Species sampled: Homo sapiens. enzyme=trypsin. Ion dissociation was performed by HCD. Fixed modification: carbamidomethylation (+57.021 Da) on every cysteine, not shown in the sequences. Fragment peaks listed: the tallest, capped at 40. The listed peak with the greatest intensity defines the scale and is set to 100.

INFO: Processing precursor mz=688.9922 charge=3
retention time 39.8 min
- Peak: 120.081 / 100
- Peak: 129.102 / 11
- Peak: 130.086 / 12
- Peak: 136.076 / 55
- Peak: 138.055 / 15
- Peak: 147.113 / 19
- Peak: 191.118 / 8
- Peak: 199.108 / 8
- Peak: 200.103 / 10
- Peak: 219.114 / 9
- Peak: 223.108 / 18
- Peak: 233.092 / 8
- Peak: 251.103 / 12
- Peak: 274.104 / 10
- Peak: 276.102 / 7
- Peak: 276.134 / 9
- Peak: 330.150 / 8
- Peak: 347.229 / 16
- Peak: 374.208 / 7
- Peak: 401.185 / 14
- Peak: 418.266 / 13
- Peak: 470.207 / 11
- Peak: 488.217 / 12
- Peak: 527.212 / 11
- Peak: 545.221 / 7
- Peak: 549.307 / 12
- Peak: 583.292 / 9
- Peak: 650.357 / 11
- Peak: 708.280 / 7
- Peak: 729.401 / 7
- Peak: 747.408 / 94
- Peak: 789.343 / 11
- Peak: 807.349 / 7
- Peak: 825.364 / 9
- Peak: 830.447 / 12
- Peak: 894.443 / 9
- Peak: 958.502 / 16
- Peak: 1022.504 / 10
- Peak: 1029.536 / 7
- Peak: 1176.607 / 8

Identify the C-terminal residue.
Lysine (K).

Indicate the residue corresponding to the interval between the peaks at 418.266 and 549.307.
The two peaks differ by 131.041; this matches methionine (M), residue mass 131.040.

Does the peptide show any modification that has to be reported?
Yes. Modification entry: oxidation on M13.

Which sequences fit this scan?
YSTTSDAVFAGAM(+15.99)PTMASIK, secure

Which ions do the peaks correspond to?
120.081 is imm. F, 129.102 is y1-H2O, 130.086 is y1-NH3, 136.076 is imm. Y, 147.113 is y1, 191.118 is int(FA-CO), 199.108 is int(PT), 200.103 is int(AGA), 219.114 is int(FA), 223.108 is a2, 233.092 is b2-H2O, 251.103 is b2, 274.104 is int(SDA), 276.102 is int(GAM(+15.99)), 276.134 is int(FAG), 330.150 is int(PTM), 347.229 is y3, 374.208 is y7++, 401.185 is int(PTMA), 418.266 is y4, 488.217 is int(PTMAS), 549.307 is y5, 650.357 is y6, 708.280 is b7-H2O, 729.401 is y7-H2O, 747.408 is y7, 807.349 is b8-H2O, 825.364 is b8, 830.447 is y8-CH4SO, 894.443 is y8, 958.502 is y10-CH4SO, 1022.504 is y10, 1029.536 is y11-CH4SO, 1176.607 is y12-CH4SO

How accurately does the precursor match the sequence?
From the calculated m/z, 688.9921, an error of +0.2 ppm follows.

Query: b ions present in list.
b2 and b8.

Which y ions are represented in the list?
y1, y3, y4, y5, y6, y7, y8 and y10.

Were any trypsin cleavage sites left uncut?
None present.